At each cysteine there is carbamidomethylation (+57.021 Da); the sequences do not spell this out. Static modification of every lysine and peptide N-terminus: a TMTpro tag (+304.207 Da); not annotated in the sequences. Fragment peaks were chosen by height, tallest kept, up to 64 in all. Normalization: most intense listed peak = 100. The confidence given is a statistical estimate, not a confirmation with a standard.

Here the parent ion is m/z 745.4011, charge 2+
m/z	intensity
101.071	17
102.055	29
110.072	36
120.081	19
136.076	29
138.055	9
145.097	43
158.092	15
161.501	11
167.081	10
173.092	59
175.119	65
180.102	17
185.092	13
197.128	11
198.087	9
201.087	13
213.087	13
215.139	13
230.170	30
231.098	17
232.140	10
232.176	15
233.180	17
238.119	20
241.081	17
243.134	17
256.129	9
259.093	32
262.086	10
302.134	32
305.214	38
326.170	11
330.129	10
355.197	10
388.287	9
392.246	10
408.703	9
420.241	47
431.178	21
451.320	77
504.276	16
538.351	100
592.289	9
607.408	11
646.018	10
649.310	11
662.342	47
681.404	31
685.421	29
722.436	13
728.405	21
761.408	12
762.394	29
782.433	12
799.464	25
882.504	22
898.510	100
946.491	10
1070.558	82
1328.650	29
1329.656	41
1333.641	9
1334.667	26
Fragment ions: 101.071 -> Imm-Q, 158.092 -> y1-NH3, 175.119 -> y1, 238.119 -> int. PSA-H2O, 256.129 -> int. PSA, 305.214 -> intact tag, 355.197 -> int. GLPS, 392.246 -> a1, 420.241 -> b1, 592.289 -> b3, 649.310 -> b4, 728.405 -> y7, 762.394 -> b5, 898.510 -> y9, 1070.558 -> y11
Leading candidate: N[+0.9840]GDGLPSAVAQR
Conf.: 0.99
Chemical formula: C56[13C]7H105N17[15N]2O22; Monoisotopic mass: 1488.7857 Da; Precursor error: +1.3 ppm; Bonds covered: 5 of 11; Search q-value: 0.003; From protein: Nucleoporin NUP188 (NUP188, Q5SRE5); Precursor neutral mass: 1488.788 Da; Order taken from the database: G2-D3, P6-Q11

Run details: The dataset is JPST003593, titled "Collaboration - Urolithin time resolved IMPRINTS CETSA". The sample is from Homo sapiens. Sample conditions: strain: HEK293; material: cells; fraction: 2. The sample was digested using trypsin. The mass spectrometer used was Q Exactive, with HCD as the fragmentation method.